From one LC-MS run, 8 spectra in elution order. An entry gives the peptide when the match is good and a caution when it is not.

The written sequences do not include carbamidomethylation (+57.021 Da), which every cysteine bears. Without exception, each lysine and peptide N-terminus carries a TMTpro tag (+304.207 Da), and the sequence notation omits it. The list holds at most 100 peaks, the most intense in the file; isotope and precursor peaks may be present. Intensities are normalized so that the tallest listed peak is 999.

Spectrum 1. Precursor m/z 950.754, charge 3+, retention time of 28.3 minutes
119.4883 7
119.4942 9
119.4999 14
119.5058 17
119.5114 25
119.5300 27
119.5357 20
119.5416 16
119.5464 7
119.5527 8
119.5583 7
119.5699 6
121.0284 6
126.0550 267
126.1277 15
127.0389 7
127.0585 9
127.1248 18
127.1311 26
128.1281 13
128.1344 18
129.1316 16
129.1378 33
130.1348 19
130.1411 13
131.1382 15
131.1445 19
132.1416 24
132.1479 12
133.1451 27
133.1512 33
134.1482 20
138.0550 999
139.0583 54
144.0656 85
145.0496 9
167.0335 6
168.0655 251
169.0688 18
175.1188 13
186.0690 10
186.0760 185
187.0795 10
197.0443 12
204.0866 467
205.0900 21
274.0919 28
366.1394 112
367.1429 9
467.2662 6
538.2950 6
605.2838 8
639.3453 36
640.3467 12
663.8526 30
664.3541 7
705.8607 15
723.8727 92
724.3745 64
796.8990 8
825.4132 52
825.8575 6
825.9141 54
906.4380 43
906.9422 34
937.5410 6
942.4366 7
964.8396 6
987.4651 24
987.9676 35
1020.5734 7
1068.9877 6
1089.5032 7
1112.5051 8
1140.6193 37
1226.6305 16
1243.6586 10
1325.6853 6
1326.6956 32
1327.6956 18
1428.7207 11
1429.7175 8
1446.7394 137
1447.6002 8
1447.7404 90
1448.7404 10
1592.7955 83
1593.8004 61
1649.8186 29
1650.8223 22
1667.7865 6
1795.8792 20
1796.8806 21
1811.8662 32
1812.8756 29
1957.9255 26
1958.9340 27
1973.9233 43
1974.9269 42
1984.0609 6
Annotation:
175.1188,y1 +R
639.3453,y5
138.0550,oxonium HexNAc fragment
144.0656,oxonium HexNAc fragment
168.0655,oxonium HexNAc-2H2O
186.0760,oxonium HexNAc-H2O
204.0866,oxonium HexNAc
366.1394,oxonium HexHexNAc
723.8727,Y1(2+)
825.4132,Y2(2+)
906.4380,Y3(2+)
987.4651,Y4(2+)
1446.7394,Y1
1592.7955,Y1+Fuc
1649.8186,Y2
1795.8792,Y2+Fuc
1811.8662,Y3
1973.9233,Y4
126.1277,reporter ion
127.1248,reporter ion
127.1311,reporter ion
128.1281,reporter ion
128.1344,reporter ion
129.1316,reporter ion
129.1378,reporter ion
130.1348,reporter ion
130.1411,reporter ion
131.1382,reporter ion
131.1445,reporter ion
132.1416,reporter ion
132.1479,reporter ion
133.1451,reporter ion
133.1512,reporter ion
134.1482,reporter ion
139.0583,oxonium HexNAc fragment+i
169.0688,oxonium HexNAc-2H2O+i
187.0795,oxonium HexNAc-H2O+i
205.0900,oxonium HexNAc+i
367.1429,oxonium HexHexNAc+i
640.3467,y5+i
724.3745,Y1(2+)+i
825.9141,Y2(2+)+i
906.9422,Y3(2+)+i
987.9676,Y4(2+)+i
1447.7404,Y1+i
1448.7404,Y1+2i
1593.8004,Y1+Fuc+i
1650.8223,Y2+i
1796.8806,Y2+Fuc+i
1812.8756,Y3+i
1974.9269,Y4+i
Proposed sequence: AN[+1606.5867]DTSYIR
Confidence: 90%
Competing matches: none

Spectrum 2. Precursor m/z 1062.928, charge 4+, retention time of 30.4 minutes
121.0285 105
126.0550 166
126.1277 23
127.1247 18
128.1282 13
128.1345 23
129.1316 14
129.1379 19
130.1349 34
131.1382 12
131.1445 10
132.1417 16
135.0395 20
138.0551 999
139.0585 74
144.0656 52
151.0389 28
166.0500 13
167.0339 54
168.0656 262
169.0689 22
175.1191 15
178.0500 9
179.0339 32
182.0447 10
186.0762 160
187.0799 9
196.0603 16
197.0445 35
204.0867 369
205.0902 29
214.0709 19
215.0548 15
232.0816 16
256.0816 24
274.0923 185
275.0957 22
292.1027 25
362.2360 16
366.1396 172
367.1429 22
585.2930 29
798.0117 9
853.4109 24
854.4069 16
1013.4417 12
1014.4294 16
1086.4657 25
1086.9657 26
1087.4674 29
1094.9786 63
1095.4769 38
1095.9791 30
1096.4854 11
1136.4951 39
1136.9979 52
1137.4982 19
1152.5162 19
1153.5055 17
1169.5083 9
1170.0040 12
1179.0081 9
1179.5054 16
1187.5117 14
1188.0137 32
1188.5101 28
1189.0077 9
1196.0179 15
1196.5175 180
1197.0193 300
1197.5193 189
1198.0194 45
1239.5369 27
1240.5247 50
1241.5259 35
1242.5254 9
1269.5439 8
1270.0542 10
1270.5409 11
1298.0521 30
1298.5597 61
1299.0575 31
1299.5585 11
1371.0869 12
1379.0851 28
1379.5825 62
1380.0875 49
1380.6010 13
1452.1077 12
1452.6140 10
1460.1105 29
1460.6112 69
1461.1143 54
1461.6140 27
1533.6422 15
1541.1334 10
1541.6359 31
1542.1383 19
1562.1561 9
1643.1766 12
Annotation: no ion series assigned
Proposed sequence: no reliable match

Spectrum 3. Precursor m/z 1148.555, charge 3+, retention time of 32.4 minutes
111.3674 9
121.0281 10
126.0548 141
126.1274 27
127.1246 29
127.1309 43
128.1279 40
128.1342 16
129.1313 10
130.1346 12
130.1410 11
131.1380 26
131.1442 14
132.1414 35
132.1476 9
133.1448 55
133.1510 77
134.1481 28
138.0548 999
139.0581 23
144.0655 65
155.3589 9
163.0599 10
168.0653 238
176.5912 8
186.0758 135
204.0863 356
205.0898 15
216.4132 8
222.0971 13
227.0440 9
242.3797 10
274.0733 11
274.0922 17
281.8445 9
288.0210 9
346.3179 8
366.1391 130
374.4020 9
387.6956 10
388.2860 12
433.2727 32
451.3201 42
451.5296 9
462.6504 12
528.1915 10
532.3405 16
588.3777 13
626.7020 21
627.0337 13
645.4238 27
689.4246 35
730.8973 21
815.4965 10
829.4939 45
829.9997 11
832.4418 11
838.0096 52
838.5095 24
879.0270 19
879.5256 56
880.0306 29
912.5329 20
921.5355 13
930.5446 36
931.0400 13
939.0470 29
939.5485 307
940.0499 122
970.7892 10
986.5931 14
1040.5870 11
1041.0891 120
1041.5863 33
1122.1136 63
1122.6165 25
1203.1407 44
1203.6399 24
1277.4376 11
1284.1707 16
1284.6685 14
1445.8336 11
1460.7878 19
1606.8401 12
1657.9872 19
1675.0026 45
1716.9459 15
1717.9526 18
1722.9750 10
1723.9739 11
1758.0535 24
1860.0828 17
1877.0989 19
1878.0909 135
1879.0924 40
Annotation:
451.3201,y1 +K
588.3777,y2 +H
689.4246,y3 +T
433.2727,b1 +Q
532.3405,b2 +V
645.4238,b3 +I
986.5931,b6 +QNV
138.0548,oxonium HexNAc fragment
144.0655,oxonium HexNAc fragment
168.0653,oxonium HexNAc-2H2O
186.0758,oxonium HexNAc-H2O
204.0863,oxonium HexNAc
366.1391,oxonium HexHexNAc
626.7020,Y1(3+)
838.0096,Y0(2+)
939.5485,Y1(2+)
1041.0891,Y2(2+)
1122.1136,Y3(2+)
1203.1407,Y4(2+)
1284.1707,Y5(2+)
1675.0026,Y0
1878.0909,Y1
126.1274,reporter ion
127.1246,reporter ion
127.1309,reporter ion
128.1279,reporter ion
128.1342,reporter ion
129.1313,reporter ion
130.1346,reporter ion
130.1410,reporter ion
131.1380,reporter ion
131.1442,reporter ion
132.1414,reporter ion
132.1476,reporter ion
133.1448,reporter ion
133.1510,reporter ion
134.1481,reporter ion
139.0581,oxonium HexNAc fragment+i
205.0898,oxonium HexNAc+i
627.0337,Y1(3+)+i
838.5095,Y0(2+)+i
940.0499,Y1(2+)+i
1041.5863,Y2(2+)+i
1122.6165,Y3(2+)+i
1203.6399,Y4(2+)+i
1284.6685,Y5(2+)+i
1879.0924,Y1+i
Proposed sequence: QVIQNVTHK plus an N-glycan near 1769 Da; its composition is open
Confidence: 90%
Competing matches: none

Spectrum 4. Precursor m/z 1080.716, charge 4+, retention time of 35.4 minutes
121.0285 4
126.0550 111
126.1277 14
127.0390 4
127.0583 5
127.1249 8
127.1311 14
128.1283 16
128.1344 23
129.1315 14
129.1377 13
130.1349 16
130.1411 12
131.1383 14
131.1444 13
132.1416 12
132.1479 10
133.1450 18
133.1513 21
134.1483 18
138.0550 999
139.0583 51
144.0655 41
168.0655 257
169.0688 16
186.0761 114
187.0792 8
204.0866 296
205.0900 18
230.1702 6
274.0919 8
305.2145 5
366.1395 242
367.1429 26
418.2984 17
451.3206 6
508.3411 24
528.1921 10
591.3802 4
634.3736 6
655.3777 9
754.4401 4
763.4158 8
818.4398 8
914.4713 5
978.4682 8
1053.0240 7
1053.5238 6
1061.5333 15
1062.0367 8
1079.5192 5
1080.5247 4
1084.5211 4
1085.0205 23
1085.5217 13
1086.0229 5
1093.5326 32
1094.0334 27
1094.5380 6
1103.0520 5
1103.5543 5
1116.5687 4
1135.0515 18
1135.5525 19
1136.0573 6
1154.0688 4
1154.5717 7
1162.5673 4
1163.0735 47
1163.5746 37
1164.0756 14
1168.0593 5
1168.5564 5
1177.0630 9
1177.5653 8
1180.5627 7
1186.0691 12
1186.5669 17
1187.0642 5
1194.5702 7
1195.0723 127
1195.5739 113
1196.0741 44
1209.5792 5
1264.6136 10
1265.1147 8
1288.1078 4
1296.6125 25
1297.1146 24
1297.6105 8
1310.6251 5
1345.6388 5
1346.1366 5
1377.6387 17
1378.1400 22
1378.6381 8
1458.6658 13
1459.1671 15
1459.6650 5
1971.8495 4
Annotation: no ion series assigned
Proposed sequence: not identified

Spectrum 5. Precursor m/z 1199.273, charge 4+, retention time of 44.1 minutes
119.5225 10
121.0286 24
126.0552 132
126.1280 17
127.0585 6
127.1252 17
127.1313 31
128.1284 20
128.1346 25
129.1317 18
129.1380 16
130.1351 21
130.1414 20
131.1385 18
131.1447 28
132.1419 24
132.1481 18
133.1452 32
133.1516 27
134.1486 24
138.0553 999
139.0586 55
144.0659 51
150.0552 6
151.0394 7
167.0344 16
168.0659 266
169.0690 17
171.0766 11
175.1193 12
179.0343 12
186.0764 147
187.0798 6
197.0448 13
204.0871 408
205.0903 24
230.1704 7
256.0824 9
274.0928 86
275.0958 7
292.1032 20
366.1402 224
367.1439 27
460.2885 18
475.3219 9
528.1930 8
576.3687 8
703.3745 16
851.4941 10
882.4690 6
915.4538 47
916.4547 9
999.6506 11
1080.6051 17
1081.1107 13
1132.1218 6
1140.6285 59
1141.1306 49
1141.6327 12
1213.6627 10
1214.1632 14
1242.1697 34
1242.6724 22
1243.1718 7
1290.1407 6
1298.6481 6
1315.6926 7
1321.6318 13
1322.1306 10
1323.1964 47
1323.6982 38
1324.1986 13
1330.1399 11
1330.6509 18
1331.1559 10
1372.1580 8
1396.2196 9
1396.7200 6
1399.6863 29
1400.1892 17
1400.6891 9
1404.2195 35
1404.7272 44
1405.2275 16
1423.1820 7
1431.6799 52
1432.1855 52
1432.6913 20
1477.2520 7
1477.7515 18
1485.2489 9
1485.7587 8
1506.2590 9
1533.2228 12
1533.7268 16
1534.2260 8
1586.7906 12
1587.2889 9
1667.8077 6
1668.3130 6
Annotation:
175.1193,y1 +R
460.2885,y4 +TAI
703.3745,y6 +QD
915.4538,y8 +PD
138.0553,oxonium HexNAc fragment
144.0659,oxonium HexNAc fragment
168.0659,oxonium HexNAc-2H2O
186.0764,oxonium HexNAc-H2O
204.0871,oxonium HexNAc
366.1402,oxonium HexHexNAc
1330.1399,Y0(2+)
1431.6799,Y1(2+)
1533.2228,Y2(2+)
126.1280,reporter ion
127.1252,reporter ion
127.1313,reporter ion
128.1284,reporter ion
128.1346,reporter ion
129.1317,reporter ion
129.1380,reporter ion
130.1351,reporter ion
130.1414,reporter ion
131.1385,reporter ion
131.1447,reporter ion
132.1419,reporter ion
132.1481,reporter ion
133.1452,reporter ion
133.1516,reporter ion
134.1486,reporter ion
139.0586,oxonium HexNAc fragment+i
169.0690,oxonium HexNAc-2H2O+i
187.0798,oxonium HexNAc-H2O+i
205.0903,oxonium HexNAc+i
367.1439,oxonium HexHexNAc+i
916.4547,y8+i
1330.6509,Y0(2+)+i
1331.1559,Y0(2+)+2i
1432.1855,Y1(2+)+i
1432.6913,Y1(2+)+2i
1533.7268,Y2(2+)+i
1534.2260,Y2(2+)+2i
Proposed sequence: GLTFQQNASSM[+15.9949]CVPDQDTAIR, glycosylated (about 2134 Da of glycan, composition uncertain), taking the precursor as the M+1 isotope peak
Confidence: 90%
Competing matches: none

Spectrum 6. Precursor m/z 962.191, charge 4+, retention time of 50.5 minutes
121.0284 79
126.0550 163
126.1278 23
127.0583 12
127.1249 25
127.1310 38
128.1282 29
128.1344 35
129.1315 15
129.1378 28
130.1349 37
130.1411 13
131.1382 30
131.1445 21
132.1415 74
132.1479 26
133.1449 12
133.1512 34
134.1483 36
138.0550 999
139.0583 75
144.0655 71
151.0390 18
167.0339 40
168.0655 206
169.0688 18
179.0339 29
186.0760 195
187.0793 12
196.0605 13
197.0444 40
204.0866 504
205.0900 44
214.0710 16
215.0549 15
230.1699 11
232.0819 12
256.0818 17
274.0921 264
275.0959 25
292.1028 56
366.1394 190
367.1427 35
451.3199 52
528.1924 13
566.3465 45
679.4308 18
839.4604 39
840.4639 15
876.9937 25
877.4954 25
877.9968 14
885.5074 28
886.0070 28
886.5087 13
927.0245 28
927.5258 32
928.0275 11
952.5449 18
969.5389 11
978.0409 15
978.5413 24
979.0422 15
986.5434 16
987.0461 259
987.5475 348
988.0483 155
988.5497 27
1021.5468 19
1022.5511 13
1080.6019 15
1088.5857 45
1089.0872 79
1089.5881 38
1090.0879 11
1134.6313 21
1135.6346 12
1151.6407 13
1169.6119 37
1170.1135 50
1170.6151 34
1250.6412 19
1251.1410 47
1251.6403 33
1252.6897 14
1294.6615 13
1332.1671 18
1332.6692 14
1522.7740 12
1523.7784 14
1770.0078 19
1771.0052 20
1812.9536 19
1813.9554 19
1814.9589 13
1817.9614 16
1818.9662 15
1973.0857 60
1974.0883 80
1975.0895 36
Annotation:
451.3199,y1 +K
566.3465,y2 +D
679.4308,y3 +I
839.4604,y4 +C
952.5449,y5 +I
1080.6019,y6 +Q
1151.6407,y7 +A
1252.6897,y8 +T
138.0550,oxonium HexNAc fragment
144.0655,oxonium HexNAc fragment
168.0655,oxonium HexNAc-2H2O
186.0760,oxonium HexNAc-H2O
204.0866,oxonium HexNAc
274.0921,oxonium NeuAc-H2O
292.1028,oxonium NeuAc
366.1394,oxonium HexHexNAc
528.1924,oxonium Hex2HexNAc
885.5074,Y0(2+)
987.0461,Y1(2+)
1088.5857,Y2(2+)
1169.6119,Y3(2+)
1250.6412,Y4(2+)
1770.0078,Y0
1973.0857,Y1
126.1278,reporter ion
127.1249,reporter ion
127.1310,reporter ion
128.1282,reporter ion
128.1344,reporter ion
129.1315,reporter ion
129.1378,reporter ion
130.1349,reporter ion
130.1411,reporter ion
131.1382,reporter ion
131.1445,reporter ion
132.1415,reporter ion
132.1479,reporter ion
133.1449,reporter ion
133.1512,reporter ion
134.1483,reporter ion
139.0583,oxonium HexNAc fragment+i
169.0688,oxonium HexNAc-2H2O+i
187.0793,oxonium HexNAc-H2O+i
205.0900,oxonium HexNAc+i
275.0959,oxonium NeuAc-H2O+i
367.1427,oxonium HexHexNAc+i
840.4639,y4+i
886.0070,Y0(2+)+i
886.5087,Y0(2+)+2i
987.5475,Y1(2+)+i
988.0483,Y1(2+)+2i
988.5497,Y1(2+)+3i
1089.0872,Y2(2+)+i
1089.5881,Y2(2+)+2i
1090.0879,Y2(2+)+3i
1170.1135,Y3(2+)+i
1170.6151,Y3(2+)+2i
1251.1410,Y4(2+)+i
1251.6403,Y4(2+)+2i
1771.0052,Y0+i
1974.0883,Y1+i
1975.0895,Y1+2i
Proposed sequence: N[+2075.7299]VTAQICIDK
Confidence: 90%
Competing matches: none

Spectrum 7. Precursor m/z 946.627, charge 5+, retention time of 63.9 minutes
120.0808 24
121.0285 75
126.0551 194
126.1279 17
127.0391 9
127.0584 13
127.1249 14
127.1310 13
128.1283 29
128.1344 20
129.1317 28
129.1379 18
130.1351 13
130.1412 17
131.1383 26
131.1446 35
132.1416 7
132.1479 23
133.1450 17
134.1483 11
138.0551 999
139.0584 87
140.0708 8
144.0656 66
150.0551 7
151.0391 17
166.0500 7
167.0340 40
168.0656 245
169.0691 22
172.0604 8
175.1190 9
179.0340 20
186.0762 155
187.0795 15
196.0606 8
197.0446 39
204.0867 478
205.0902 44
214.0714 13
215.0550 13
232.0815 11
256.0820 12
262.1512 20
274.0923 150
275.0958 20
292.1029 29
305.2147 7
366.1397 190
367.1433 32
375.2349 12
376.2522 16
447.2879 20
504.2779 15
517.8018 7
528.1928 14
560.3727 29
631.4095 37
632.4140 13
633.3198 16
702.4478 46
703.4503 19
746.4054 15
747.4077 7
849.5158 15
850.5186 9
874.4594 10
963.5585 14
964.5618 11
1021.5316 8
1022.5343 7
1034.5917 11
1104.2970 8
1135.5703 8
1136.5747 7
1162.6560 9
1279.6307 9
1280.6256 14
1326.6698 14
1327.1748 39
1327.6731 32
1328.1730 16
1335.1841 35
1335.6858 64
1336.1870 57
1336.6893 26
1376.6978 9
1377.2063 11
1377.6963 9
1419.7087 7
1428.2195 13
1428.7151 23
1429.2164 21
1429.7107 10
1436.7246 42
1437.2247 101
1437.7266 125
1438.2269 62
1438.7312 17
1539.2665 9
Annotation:
262.1512,y2 +SR
375.2349,y3 +I
504.2779,y4 +E
633.3198,y5 +E
746.4054,y6 +L
376.2522,b1 +A
447.2879,b2 +A
560.3727,b3 +L
631.4095,b4 +A
702.4478,b5 +A
849.5158,b6 +F
963.5585,b7 +N
1034.5917,b8 +A
138.0551,oxonium HexNAc fragment
144.0656,oxonium HexNAc fragment
168.0656,oxonium HexNAc-2H2O
186.0762,oxonium HexNAc-H2O
204.0867,oxonium HexNAc
274.0923,oxonium NeuAc-H2O
292.1029,oxonium NeuAc
366.1397,oxonium HexHexNAc
528.1928,oxonium Hex2HexNAc
1335.1841,Y0(2+)
1436.7246,Y1(2+)
120.0808,F immonium
305.2147,whole tag
126.1279,reporter ion
127.1249,reporter ion
127.1310,reporter ion
128.1283,reporter ion
128.1344,reporter ion
129.1317,reporter ion
129.1379,reporter ion
130.1351,reporter ion
130.1412,reporter ion
131.1383,reporter ion
131.1446,reporter ion
132.1416,reporter ion
132.1479,reporter ion
133.1450,reporter ion
134.1483,reporter ion
139.0584,oxonium HexNAc fragment+i
169.0691,oxonium HexNAc-2H2O+i
187.0795,oxonium HexNAc-H2O+i
205.0902,oxonium HexNAc+i
275.0958,oxonium NeuAc-H2O+i
367.1433,oxonium HexHexNAc+i
632.4140,b4+i
703.4503,b5+i
747.4077,y6+i
850.5186,b6+i
964.5618,b7+i
1335.6858,Y0(2+)+i
1336.1870,Y0(2+)+2i
1336.6893,Y0(2+)+3i
1437.2247,Y1(2+)+i
1437.7266,Y1(2+)+2i
1438.2269,Y1(2+)+3i
Proposed sequence: AALAAFNAQNNGSNFQLEEISR, glycosylated (about 2060 Da of glycan, composition uncertain)
Confidence: 90%
Competing matches: none

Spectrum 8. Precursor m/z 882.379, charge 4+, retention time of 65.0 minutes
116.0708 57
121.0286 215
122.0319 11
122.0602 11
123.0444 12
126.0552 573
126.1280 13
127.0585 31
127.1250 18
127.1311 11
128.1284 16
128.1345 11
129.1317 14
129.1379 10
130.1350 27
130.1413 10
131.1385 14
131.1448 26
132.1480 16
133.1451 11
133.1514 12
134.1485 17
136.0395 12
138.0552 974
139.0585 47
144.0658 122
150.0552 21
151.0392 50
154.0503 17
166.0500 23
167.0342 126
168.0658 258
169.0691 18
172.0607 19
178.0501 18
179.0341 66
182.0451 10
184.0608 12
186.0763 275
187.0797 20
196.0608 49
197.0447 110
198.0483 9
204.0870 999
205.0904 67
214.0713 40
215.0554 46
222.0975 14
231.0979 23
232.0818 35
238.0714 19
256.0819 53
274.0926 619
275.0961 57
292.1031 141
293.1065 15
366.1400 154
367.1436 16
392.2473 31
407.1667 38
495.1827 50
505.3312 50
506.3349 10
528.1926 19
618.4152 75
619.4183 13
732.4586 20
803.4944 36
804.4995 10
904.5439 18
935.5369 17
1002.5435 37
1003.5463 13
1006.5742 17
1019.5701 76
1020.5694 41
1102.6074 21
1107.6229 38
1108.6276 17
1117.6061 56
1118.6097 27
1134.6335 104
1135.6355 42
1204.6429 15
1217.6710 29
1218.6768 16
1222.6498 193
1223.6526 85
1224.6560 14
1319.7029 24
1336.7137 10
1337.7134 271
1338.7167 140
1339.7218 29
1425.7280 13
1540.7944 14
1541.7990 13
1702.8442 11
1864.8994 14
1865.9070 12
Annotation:
116.0708,y1 +P
231.0979,y2 +D
392.2473,b1 +S
505.3312,b2 +I
618.4152,b3 +I
732.4586,b4 +N
803.4944,b5 +A
904.5439,b6 +T
1019.5701,b7 +D
1002.5435,b7-NH3
138.0552,oxonium HexNAc fragment
144.0658,oxonium HexNAc fragment
168.0658,oxonium HexNAc-2H2O
186.0763,oxonium HexNAc-H2O
204.0870,oxonium HexNAc
274.0926,oxonium NeuAc-H2O
292.1031,oxonium NeuAc
366.1400,oxonium HexHexNAc
528.1926,oxonium Hex2HexNAc
1134.6335,Y0
1337.7134,Y1
1540.7944,Y2
1702.8442,Y3
1864.8994,Y4
126.1280,reporter ion
127.1250,reporter ion
127.1311,reporter ion
128.1284,reporter ion
128.1345,reporter ion
129.1317,reporter ion
129.1379,reporter ion
130.1350,reporter ion
130.1413,reporter ion
131.1385,reporter ion
131.1448,reporter ion
132.1480,reporter ion
133.1451,reporter ion
133.1514,reporter ion
134.1485,reporter ion
139.0585,oxonium HexNAc fragment+i
169.0691,oxonium HexNAc-2H2O+i
187.0797,oxonium HexNAc-H2O+i
205.0904,oxonium HexNAc+i
275.0961,oxonium NeuAc-H2O+i
293.1065,oxonium NeuAc+i
367.1436,oxonium HexHexNAc+i
506.3349,b2+i
619.4183,b3+i
804.4995,b5+i
1003.5463,b7-NH3+i
1020.5694,b7+i
1135.6355,Y0+i
1338.7167,Y1+i
1339.7218,Y1+2i
1541.7990,Y2+i
1865.9070,Y4+i
Proposed sequence: SIINATDP plus an N-glycan near 2392 Da; its composition is open
Confidence: 90%
Competing matches: none

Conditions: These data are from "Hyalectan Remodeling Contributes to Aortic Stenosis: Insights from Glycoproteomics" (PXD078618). The sample was prepared from Homo sapiens. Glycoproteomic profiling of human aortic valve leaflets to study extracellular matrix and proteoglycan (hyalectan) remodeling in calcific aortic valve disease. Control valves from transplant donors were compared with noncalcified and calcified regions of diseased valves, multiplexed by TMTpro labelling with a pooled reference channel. Enzyme: trypsin. The measurements used Orbitrap Ascend as the mass spectrometer and HCD for fragmentation.